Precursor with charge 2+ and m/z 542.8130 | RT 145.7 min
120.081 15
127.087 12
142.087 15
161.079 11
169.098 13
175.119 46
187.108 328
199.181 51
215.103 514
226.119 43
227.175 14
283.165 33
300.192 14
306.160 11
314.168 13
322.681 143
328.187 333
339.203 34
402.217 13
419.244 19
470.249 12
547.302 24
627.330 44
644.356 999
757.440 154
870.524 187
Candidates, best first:
1) DVLIPQIMR, probability 0.99
Mods: none | Molecular formula: C48H85N13O13S | Monoisotopic mass: 1083.6111 Da | Matched intensity: 96% | Cleavages seen: 7 of 8 | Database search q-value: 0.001 | Source protein: COX assembly mitochondrial protein (CMC1, A0A8V0XAT9) | Position in protein: 35-43 | Taxon: Gallus gallus | Stretches of unproven order: D1-V2
Fragment ions:
120.081 15 ?
127.087 12 ?
142.087 15 ?
161.079 11 ?
169.098 13 ?
175.119 46 y(1)
187.108 328 a(2)
199.181 51 internal LI-CO
215.103 514 b(2)
226.119 43 internal PQ
227.175 14 internal LI
283.165 33 ?
300.192 14 a(3)
306.160 11 y(2)
314.168 13 y(5)-NH3(2+)
322.681 143 y(5)(2+)
328.187 333 b(3)
339.203 34 internal IPQ
402.217 13 y(3)-NH3
419.244 19 y(3)
470.249 12 ?
547.302 24 y(4)
627.330 44 y(5)-NH3
644.356 999 y(5)
757.440 154 y(6)
870.524 187 y(7)

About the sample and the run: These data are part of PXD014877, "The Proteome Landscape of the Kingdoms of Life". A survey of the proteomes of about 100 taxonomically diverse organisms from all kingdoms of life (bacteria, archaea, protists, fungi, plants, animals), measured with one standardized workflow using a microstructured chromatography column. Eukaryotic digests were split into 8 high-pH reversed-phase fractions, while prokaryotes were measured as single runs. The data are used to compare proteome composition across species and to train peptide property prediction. Experimental condition: organism: Gallus gallus; fraction: high-pH fraction 7. Enzymatic digestion was performed using trypsin. Tandem mass spectra were obtained on Q Exactive by means of HCD fragmentation.